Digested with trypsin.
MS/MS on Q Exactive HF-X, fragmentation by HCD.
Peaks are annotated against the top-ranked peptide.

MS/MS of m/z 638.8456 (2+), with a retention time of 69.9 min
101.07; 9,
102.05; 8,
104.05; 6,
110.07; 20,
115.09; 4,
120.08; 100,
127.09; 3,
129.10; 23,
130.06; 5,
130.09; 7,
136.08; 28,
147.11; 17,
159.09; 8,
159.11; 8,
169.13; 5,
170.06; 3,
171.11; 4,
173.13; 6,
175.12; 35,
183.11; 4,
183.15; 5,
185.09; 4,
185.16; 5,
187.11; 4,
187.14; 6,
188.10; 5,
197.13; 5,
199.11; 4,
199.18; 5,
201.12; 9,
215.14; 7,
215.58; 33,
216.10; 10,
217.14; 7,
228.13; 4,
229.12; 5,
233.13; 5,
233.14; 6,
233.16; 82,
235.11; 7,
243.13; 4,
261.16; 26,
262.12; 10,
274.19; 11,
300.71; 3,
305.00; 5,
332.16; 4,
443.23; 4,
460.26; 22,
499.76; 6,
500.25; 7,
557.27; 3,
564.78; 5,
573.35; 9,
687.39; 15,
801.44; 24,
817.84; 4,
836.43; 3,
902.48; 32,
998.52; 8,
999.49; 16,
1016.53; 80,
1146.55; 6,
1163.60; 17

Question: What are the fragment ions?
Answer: y1 +R = 175.12, y2 +V = 274.19, y3 +W = 460.26, y4 +L = 573.35, y5 +N = 687.39, y6 +N = 801.44, y7 +T = 902.48, y8 +N = 1016.53, y9 +F = 1163.60, b2 +IF = 261.16, y3-NH3 = 443.23, y8-H2O = 998.52, y8-NH3 = 999.49, y8-H2O^2 = 499.76, y8-NH3^2 = 500.25, a2 = 233.16, int NT-CO = 188.10, int NT = 216.10, int NL = 228.13, int FN = 262.12, imm. F = 120.08, imm. W = 159.09

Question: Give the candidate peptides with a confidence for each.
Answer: IFNTNNLWVR
P(correct): 99%
Alternatives: none

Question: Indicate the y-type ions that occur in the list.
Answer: y1, y2, y3, y4, y5, y6, y7, y8 and y9.

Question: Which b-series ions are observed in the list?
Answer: b2.

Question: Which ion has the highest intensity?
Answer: m/z 120.08 is imm. F: the immonium ion of phenylalanine.